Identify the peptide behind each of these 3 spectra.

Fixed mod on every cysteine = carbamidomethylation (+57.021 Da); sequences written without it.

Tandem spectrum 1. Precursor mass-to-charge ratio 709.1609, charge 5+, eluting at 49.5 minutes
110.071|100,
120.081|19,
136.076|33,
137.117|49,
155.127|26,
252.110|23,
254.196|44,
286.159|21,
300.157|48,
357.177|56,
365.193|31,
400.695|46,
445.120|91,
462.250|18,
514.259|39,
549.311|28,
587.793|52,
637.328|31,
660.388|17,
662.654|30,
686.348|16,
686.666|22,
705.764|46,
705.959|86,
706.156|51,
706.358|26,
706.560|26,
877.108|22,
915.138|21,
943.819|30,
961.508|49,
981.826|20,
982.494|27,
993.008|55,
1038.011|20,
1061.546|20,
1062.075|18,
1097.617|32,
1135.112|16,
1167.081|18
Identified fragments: 110.071 Imm-H, 120.081 Imm-F, 136.076 Imm-Y, 137.117 y1-18, 155.127 y1, 252.110 b2, 254.196 y2, 300.157 b5(2+), 357.177 b6(2+), 365.193 b3, 400.695 b7(2+), 462.250 b4, 514.259 b9(2+), 549.311 y10(2+), 587.793 b10(2+), 637.328 b11(2+), 660.388 y6, 705.764 precursor-17(5+), 705.959 precursor-17(5+)+i, 706.156 precursor-17(5+)+2i, 706.358 precursor-17(5+)+3i, 877.108 y25(3+), 943.819 y27(3+), 961.508 y9, 981.826 y28(3+), 993.008 y20(2+), 1038.011 b20(2+), 1061.546 y21(2+), 1097.617 y10
Assignment: HNLPHNSLNFVFHGGSGSTAQEIK(+8)DSVSYGVVK(+8)
Match probability: 99%

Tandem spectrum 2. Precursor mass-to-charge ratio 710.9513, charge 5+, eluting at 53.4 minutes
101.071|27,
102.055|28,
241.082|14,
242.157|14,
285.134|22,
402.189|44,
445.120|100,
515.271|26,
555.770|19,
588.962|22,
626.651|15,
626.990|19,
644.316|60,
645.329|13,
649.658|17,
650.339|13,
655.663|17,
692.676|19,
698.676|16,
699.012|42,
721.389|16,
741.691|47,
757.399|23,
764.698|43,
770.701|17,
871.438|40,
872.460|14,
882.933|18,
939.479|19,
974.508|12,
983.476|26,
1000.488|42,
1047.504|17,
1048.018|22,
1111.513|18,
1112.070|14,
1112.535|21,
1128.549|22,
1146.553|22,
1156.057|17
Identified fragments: 101.071 Imm-Q, 102.055 Imm-E, 242.157 y2, 285.134 b2, 402.189 y3, 515.271 y4, 555.770 y9-18(2+), 588.962 b16(3+), 626.651 b17(3+), 626.990 b17(3+)+i, 644.316 y5, 655.663 b18(3+), 698.676 b19(3+), 721.389 b7, 741.691 b20(3+), 757.399 y6, 770.701 b21(3+), 871.438 y7, 882.933 b16(2+), 939.479 b17(2+), 1000.488 y8, 1047.504 b19(2+), 1111.513 y9-17, 1128.549 y9, 1146.553 b21-18(2+)
Assignment: HFAATGK(+8)PLFSSHM(ox)IDLSEESLQENIEICSK(+8)
Match probability: 98%

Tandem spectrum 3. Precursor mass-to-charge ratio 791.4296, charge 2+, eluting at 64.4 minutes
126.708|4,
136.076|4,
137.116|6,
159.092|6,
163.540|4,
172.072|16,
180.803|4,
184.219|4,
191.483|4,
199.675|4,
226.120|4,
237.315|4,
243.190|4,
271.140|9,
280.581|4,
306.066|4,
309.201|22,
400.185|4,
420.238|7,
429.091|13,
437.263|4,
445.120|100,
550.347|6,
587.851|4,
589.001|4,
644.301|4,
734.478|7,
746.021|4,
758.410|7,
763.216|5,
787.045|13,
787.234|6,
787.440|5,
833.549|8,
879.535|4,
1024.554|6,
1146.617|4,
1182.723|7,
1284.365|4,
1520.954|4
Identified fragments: 136.076 Imm-Y, 137.116 y1-18, 159.092 Imm-W, 172.072 b2, 271.140 b3, 309.201 y3, 400.185 b4, 420.238 y4-17, 437.263 y4, 550.347 y5, 734.478 y7, 833.549 y8
Assignment: GNVEYWVALIQPGK(+8)
Match probability: 99%

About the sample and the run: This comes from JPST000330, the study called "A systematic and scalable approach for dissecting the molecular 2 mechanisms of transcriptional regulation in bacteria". The sample was obtained from Escherichia coli. SILAC-labelled E. coli lysates were enriched for proteins binding immobilised promoter DNA versus scrambled DNA, digested and analysed by LC-MS/MS on an LTQ Orbitrap Elite. The digest was prepared with trypsin. Acquisition details: instrument LTQ Orbitrap Elite, fragmentation HCD.